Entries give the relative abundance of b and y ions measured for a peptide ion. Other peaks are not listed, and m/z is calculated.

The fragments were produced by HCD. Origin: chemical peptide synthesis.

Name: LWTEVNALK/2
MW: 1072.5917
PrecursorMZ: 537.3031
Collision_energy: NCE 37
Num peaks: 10
147.113 17 y1
260.197 15 y2
300.171 27 b2
331.234 19 y3
401.218 2 b3
445.277 27 y4
544.345 29 y5
673.388 23 y6
774.436 100 y7
960.515 16 y8

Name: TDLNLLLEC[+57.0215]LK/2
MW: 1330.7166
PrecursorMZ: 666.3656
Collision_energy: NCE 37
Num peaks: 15
147.113 20 y1
217.082 93 b2
260.197 23 y2
330.166 25 b3
420.228 85 y3
444.209 25 b4
549.270 66 y4
557.293 17 b5
662.354 100 y5
670.377 3 b6
775.438 98 y6
888.522 43 y7
1002.565 37 y8
1115.649 11 y9
1230.676 2 y10

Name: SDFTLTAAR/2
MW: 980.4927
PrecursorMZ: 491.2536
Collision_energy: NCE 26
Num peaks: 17
175.119 6 y1
203.066 40 b2
246.156 7 y2
266.166 1 y5++
316.690 1 y6++
317.193 21 y3
350.135 21 b3
390.224 18 y7++
418.241 94 y4
451.182 19 b4
531.325 100 y5
564.266 3 b5
632.373 100 y6
665.314 2 b6
736.351 1 b7
779.441 49 y7
894.468 3 y8

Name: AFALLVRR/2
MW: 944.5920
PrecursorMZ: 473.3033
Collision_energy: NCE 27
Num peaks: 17
175.119 100 y1
219.113 79 b2
272.190 6 y4++
290.150 78 b3
328.732 22 y5++
331.220 8 y2
364.250 53 y6++
403.234 27 b4
430.288 31 y3
437.785 32 y7++
516.318 13 b5
543.373 37 y4
615.386 5 b6
656.457 23 y5
727.494 37 y6
771.488 72 b7
874.562 3 y7

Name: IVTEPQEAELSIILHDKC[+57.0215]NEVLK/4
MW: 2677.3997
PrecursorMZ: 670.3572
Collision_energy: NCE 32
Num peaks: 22
147.113 20 y1
213.160 54 b2
260.197 22 y2
314.207 17 b3
443.250 14 b4
540.303 7 b5
571.785 23 y9++
628.327 19 y10++
671.022 13 y17+++
684.869 17 y11++
741.411 25 y12++
746.060 100 y19+++
784.927 61 y13++
797.404 15 b7
841.469 43 y14++
905.990 26 y15++
941.509 30 y16++
1005.503 13 y8
1006.030 23 y17++
1118.586 21 y19++
1142.562 13 y9
1368.730 10 y11

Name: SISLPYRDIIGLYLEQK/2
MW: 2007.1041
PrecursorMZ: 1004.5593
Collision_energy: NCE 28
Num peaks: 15
147.113 42 y1
275.171 100 y2
288.155 19 b3
404.214 39 y3
517.298 56 y4
608.340 12 b11++
664.882 15 b12++
680.361 58 y5
746.414 13 b13++
804.443 36 y13++
850.467 82 y7
1158.652 63 b10
1328.757 84 b12
1491.821 44 b13
1733.947 49 b15